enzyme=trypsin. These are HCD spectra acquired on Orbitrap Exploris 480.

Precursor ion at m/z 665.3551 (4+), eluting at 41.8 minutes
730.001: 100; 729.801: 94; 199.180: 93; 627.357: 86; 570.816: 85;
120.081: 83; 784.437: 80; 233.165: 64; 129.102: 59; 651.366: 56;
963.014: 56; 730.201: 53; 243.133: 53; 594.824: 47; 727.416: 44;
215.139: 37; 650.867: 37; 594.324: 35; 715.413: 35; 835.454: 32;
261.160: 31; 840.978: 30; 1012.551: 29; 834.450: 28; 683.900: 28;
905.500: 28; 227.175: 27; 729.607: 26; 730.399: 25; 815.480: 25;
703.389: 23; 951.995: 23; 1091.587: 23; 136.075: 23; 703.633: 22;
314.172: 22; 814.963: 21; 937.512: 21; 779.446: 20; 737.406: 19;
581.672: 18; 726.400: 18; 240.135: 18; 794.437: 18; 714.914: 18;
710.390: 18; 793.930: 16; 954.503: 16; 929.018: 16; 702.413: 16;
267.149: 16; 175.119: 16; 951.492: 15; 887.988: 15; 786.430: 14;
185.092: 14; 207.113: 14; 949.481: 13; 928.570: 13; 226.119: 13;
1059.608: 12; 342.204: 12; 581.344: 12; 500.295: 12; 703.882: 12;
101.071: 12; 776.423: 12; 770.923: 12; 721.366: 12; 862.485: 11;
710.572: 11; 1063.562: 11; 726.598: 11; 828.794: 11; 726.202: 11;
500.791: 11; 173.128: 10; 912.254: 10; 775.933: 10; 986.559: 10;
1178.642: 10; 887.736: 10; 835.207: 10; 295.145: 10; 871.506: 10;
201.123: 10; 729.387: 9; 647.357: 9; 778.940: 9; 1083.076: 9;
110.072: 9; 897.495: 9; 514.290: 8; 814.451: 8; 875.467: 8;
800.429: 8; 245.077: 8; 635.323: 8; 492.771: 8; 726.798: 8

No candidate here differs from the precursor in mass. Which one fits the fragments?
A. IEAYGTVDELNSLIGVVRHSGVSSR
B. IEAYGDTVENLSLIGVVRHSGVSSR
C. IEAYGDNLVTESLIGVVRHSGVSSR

Answer: A
The b and y ions that match come to 14 for A, 11 for B and 9 for C.

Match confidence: 0.99
Fragment ions: 175.119 -> y1 | 492.771 -> y9²⁺ | 570.816 -> y11²⁺ | 627.357 -> y12²⁺ | 683.900 -> y13²⁺ | 727.416 -> y14²⁺ | 784.437 -> y15²⁺ | 840.978 -> y16²⁺ | 905.500 -> y17²⁺ | 963.014 -> y18²⁺ | 1012.551 -> y19²⁺ | 1091.587 -> y21²⁺ | 243.133 -> b2 | 314.172 -> b3 | 954.503 -> y18-NH3²⁺ | 1083.076 -> y21-NH3²⁺ | 215.139 -> a2 | 110.072 -> imm H | 136.075 -> imm Y